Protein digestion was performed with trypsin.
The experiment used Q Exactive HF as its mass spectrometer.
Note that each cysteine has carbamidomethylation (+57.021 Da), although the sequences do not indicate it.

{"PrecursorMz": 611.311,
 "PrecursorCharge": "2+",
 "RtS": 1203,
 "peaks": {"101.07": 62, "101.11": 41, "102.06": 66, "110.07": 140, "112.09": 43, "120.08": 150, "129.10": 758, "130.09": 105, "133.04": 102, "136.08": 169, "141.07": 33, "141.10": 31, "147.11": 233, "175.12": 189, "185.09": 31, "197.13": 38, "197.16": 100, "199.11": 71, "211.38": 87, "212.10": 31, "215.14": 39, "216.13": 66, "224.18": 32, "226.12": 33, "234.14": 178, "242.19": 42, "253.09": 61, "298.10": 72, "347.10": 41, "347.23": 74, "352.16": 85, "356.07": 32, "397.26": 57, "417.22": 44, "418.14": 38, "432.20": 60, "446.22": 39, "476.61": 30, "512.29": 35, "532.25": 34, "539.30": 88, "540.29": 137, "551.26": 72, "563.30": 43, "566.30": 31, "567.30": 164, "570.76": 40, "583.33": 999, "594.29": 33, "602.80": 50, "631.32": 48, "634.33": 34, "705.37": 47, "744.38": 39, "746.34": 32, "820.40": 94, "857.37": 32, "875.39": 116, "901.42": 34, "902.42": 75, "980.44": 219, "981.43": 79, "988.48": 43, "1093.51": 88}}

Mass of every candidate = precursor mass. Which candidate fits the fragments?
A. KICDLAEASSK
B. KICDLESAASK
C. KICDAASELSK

C, which is KICDAASELSK. b and y ions with a match: 8 for A, 8 for B and 13 for C.

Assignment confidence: 0.99
Labelled peaks: 101.11 a1, 102.06 immonium E, 129.10 y1-H2O, 130.09 y1-NH3, 133.04 immonium C(cam), 147.11 y1, 216.13 y2-H2O, 224.18 b2-H2O, 234.14 y2, 242.19 b2, 347.10 CDA internal, 347.23 y3, 418.14 CDAA internal, 563.30 y5, 602.80 prec-NH3++, 634.33 y6, 705.37 y7, 746.34 b7, 820.40 y8, 857.37 b8-H2O, 875.39 b8, 980.44 y9, 988.48 b9, 1093.51 y10